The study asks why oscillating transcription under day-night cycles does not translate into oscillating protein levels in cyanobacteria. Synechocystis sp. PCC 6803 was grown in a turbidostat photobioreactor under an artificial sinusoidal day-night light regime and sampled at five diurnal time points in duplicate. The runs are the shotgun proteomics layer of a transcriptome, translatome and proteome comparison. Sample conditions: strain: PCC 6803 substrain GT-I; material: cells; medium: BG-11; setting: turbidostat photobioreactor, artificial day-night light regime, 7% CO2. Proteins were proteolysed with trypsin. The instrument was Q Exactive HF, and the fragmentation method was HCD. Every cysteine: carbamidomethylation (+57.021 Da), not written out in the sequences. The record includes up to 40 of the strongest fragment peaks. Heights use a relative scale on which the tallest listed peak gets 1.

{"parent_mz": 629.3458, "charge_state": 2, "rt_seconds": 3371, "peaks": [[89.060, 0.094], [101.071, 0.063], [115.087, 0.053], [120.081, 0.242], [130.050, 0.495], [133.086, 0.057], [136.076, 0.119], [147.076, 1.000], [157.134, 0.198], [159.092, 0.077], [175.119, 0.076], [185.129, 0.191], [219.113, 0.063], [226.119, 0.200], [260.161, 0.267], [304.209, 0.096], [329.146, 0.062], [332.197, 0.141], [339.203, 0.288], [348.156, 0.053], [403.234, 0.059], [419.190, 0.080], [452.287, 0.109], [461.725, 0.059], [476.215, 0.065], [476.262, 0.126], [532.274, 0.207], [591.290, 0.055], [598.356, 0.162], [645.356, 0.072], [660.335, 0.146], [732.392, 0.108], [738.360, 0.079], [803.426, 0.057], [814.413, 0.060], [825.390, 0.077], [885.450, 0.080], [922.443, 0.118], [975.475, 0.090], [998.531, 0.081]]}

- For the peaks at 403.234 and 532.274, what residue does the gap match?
  The step is 129.040; glutamate (E) has residue mass 129.043 and matches it.

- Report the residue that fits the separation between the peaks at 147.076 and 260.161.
  Taking the difference yields 113.085, in agreement with leucine or isoleucine (L/I), residue mass 113.084.

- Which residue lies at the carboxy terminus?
  That is glutamine (Q).

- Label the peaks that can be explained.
    147.076 y1 +Q
  260.161 y2 +I
  598.356 y5 +PQL
  185.129 b2 +AL
  332.197 b3 +F
  403.234 b4 +A
  532.274 b5 +E
  660.335 b6 +Q
  885.450 b8 +PQ
  998.531 b9 +L
  130.050 y1-NH3
  157.134 a2
  219.113 internal FA
  226.119 internal QP
  329.146 internal AEQ
  339.203 internal PQL
  348.156 internal FAE
  452.287 internal PQLI
  476.215 internal FAEQ
  101.071 imm Q
  120.081 imm F

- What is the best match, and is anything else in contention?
  ALFAEQPQLIQ, 99%

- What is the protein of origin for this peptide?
  C-phycocyanin beta subunit (cpcB, Q54714), residues 58 to 68.

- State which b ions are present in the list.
  b2, b3, b4, b5, b6, b8 and b9.

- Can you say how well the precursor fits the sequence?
  The calculated m/z comes out at 629.3455, for an error of +0.4 ppm.

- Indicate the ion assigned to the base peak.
  m/z: 147.076 | Ion: y1 | Description: the last residue (Q), charge 1+